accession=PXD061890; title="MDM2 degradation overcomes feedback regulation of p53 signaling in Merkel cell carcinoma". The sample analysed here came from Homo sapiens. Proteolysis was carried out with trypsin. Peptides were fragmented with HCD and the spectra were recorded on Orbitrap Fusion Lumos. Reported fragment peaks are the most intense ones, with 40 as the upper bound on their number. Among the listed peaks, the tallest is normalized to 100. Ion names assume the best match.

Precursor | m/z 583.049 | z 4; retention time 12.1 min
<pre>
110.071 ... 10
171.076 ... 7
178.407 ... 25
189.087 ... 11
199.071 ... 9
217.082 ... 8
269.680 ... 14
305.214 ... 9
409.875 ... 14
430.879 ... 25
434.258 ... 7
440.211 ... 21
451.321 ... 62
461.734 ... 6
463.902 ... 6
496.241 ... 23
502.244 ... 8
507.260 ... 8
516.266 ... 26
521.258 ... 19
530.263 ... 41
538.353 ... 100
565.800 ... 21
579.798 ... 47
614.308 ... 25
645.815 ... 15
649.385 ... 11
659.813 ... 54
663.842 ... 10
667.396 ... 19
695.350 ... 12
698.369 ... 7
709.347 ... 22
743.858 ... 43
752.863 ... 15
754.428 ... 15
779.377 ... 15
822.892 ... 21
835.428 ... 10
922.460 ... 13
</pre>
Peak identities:
ion	m/z
y1	451.321
y2	538.353
y2(2+)	269.680
y3	667.396
y4	754.428
b1	434.258
b3	698.369
b4	835.428
b5	922.460
b5(2+)	461.734
b6(2+)	530.263
b7(2+)	579.798
b8(2+)	659.813
b8(3+)	440.211
b9(2+)	709.347
b10(2+)	752.863
b10(3+)	502.244
y3-H2O	649.385
b6-H2O(2+)	521.258
b10-H2O(2+)	743.858
b11-H2O(2+)	779.377
b12-H2O(2+)	822.892
SE-CO internal	189.087
SE-H2O internal	199.071
SE internal	217.082
imm. H	110.071
tag ion	305.214
Match: (tmtpro)-EYTHSHVC(cam)VSASESK(tmtpro)
Match confidence: 99%
Alternative assignments: -
Elemental formula: C87[13C]14H159N23[15N]4O33S | Share of listed intensity explained: 74% | Backbone bonds with an ion: 13 of 14 | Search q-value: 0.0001 | Protein match: Kinesin-like protein KIF1A (KIF1A, Q12756) | Residues: 1466-1480 | Protein's organism: Homo sapiens | Measured neutral mass: 2328.167 Da | Residues the ladder does not order: Y2-T3